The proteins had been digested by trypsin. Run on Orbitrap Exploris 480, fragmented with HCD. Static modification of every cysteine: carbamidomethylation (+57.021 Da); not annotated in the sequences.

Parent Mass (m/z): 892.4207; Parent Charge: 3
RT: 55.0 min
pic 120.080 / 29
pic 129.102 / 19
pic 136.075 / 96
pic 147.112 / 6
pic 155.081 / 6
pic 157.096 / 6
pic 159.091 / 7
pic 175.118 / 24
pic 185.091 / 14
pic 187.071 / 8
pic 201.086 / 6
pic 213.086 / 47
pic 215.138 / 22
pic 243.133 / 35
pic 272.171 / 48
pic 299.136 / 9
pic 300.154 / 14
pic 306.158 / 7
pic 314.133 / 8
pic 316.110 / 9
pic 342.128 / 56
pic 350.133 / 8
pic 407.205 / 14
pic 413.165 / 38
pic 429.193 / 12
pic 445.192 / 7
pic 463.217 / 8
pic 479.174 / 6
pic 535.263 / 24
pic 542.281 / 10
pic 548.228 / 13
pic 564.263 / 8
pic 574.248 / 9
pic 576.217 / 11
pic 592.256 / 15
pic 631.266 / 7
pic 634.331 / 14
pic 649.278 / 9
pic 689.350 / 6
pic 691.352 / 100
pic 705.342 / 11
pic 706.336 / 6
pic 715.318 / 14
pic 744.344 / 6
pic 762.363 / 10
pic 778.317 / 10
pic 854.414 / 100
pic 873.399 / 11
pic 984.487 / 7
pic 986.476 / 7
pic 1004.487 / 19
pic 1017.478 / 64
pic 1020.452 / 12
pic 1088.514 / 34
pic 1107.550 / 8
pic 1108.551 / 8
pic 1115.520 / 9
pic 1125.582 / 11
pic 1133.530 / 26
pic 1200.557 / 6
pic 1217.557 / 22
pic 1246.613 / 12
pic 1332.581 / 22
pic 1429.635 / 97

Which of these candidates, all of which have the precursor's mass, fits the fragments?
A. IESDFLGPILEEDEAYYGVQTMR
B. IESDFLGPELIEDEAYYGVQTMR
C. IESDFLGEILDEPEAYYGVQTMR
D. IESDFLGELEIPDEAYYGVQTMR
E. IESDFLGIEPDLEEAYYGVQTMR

The answer is D. Ion types: b and y; matched: 16 for A, 16 for B, 16 for C, 21 for D and 16 for E.

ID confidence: confident
Fragment assignments: 854.414 [y_7] | 691.352 [y_6] | 1429.635 [y_12] | 136.075 [Imm-Y] | 1017.478 [y_8] | 342.128 [int PDE] | 213.086 [int PD] | 413.165 [int PDEA] | 243.133 [b_2] | 1088.514 [y_9] | 120.080 [Imm-F] | 1133.530 [b_10] | 535.263 [y_4] | 175.118 [y_1] | 215.138 [a_2] | 1217.557 [y_10] | 1332.581 [y_11] | 129.102 [int GV-CO] | 1004.487 [b_9] | 592.256 [b_5] | 185.091 [int PD-CO] | 715.318 [y_12++] | 634.331 [y_5] | 300.154 [int LGE] | 407.205 [y_3] | 1246.613 [b_11] | 429.193 [int GELE] | 873.399 [b_8-H2O] | 705.342 [b_6] | 762.363 [b_7] | 574.248 [b_5-H2O] | 316.110 [int DEA] | 1115.520 [b_10-H2O] | 350.133 [int SDF] | 463.217 [int SDFL] | 187.071 [int GE] | 564.263 [a_5] | 445.192 [b_4] | 986.476 [b_9-H2O] | 306.158 [y_2] | 201.086 [int EA] | 479.174 [int ESDF] | 157.096 [int GV]